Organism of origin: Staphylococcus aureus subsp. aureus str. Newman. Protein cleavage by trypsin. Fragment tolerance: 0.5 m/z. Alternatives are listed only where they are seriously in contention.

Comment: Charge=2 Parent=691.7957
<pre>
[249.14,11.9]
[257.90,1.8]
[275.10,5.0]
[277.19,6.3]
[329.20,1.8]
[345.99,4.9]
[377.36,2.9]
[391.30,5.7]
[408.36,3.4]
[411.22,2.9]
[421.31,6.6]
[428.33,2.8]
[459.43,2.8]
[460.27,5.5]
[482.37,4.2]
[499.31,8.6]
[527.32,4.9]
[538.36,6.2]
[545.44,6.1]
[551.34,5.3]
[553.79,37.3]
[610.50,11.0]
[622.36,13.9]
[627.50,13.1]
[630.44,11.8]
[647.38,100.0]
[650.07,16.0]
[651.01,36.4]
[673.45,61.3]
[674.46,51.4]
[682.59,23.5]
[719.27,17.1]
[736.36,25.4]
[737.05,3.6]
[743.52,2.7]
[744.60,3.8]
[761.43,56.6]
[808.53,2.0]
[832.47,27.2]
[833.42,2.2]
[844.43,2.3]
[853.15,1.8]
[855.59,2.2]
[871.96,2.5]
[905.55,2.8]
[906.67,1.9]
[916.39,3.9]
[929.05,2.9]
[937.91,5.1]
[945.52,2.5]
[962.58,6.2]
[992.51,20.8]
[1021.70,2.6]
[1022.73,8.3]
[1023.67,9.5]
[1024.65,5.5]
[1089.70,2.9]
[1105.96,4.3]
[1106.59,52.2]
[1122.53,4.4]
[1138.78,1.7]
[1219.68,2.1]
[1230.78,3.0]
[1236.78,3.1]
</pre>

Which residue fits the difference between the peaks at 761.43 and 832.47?
The gap amounts to 71.04; the matching residue is alanine (A) at residue mass 71.04.

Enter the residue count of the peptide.
Number of residues: 11.

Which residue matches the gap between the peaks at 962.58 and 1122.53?
Taking the difference yields 159.95, in agreement with cysteine (C) with carbamidomethylation, residue mass 160.03.

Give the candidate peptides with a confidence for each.
YINC[Carbamidomethyl]ANPEC[Carbamidomethyl]NK - confident

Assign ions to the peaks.
647.38 -> y5 | 761.43 -> y6 | 1106.59 -> y9 | 553.79 -> y9 2+ | 832.47 -> y7 | 736.36 -> b6 | 992.51 -> y8 | 719.27 -> b6-NH3 | 622.36 -> b5 | 249.14 -> a2 | 630.44 -> y5-NH3 | 610.50 -> y10 2+ | 421.31 -> y3 | 277.19 -> b2 | 962.58 -> b8 | 391.30 -> b3 | 551.34 -> b4 | 1122.53 -> b9 | 945.52 -> b8-NH3 | 833.42 -> b7